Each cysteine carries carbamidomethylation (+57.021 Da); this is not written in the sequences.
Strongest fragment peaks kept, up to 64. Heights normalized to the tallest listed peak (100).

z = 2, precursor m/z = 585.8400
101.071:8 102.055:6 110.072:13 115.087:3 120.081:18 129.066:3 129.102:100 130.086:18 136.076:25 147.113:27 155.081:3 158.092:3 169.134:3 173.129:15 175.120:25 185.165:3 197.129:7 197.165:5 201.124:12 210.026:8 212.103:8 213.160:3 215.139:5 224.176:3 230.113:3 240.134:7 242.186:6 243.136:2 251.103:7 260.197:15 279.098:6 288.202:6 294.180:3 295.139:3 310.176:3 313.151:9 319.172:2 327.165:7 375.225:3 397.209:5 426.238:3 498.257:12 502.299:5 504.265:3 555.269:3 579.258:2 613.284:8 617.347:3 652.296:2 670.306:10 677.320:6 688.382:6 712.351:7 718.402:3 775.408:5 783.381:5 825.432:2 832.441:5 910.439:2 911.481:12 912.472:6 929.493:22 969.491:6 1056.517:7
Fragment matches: [(129.102, "y1-H2O"), (147.113, "y1"), (929.493, "y8"), (130.086, "y1-NH3"), (260.197, "y2"), (911.481, "b8"), (670.306, "internal-PNTLED"), (313.151, "internal-PNT"), (242.186, "b2"), (102.055, "imm E"), (912.472, "y8-NH3"), (832.441, "y7"), (295.139, "internal-PNT-H2O"), (224.176, "b2-H2O"), (375.225, "y3"), (617.347, "y5"), (718.402, "y6"), (504.265, "y4"), (426.238, "internal-IPNT")]
Plausible peptides: {"KIPNTLEDLK": "confident"}
Modifications: none
Chemical formula: C52H91N13O17
Precursor mass error: -0.1 ppm
Bond coverage: 8 of 9
From protein: Dynein axonemal heavy chain 10 (DNAH10, Q8IVF4)
Position in protein: 1097-1106
Protein's organism: Homo sapiens
Probably mixed in: ISGSLVDTSYK [z=2] - b2 201.124, y2 310.176, y3 397.209, y4 498.257, y5 613.284, y6 712.351, y7 825.432, y9 969.491, y10 1056.517

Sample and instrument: The biological source of the sample is Homo sapiens. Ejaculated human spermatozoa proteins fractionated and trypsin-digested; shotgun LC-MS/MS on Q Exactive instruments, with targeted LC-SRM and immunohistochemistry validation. The sample: material: ejaculated spermatozoa. Digestion of the proteins employed trypsin. Fragment ions were generated by HCD.